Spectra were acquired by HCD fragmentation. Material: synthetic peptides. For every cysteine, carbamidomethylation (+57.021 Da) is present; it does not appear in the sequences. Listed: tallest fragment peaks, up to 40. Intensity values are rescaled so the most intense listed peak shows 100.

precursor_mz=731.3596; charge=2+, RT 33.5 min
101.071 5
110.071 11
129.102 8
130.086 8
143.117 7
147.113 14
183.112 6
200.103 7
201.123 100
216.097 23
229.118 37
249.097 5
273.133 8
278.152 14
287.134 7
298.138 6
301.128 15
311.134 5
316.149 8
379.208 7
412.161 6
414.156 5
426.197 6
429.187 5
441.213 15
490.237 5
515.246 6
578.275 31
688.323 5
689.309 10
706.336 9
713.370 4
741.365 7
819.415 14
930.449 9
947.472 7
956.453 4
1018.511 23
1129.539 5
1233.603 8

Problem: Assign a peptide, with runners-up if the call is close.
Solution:
  DLSQAQLQHYMK (prob. 99%)

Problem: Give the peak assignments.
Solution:
201.123	a2
229.118	b2
578.275	y4
1018.511	y8
216.097	internal-SQ
301.128	internal-HY
441.213	y3
147.113	y1
819.415	y6
278.152	y2
110.071	imm H
689.309	y5-NH3
706.336	y5
930.449	y7-NH3
1233.603	y10
130.086	y1-NH3
316.149	b3
129.102	y1-H2O
273.133	internal-HY-CO
947.472	y7
287.134	internal-SQA
200.103	internal-QA
379.208	internal-LQH
298.138	b3-H2O
515.246	b5
426.197	b4-H2O
101.071	imm Q
429.187	internal-QHY
1129.539	y9-NH3

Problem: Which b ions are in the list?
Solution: b2, b3 and b5.

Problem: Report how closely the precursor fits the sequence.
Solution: Calc. m/z 731.3614, error -2.4 ppm.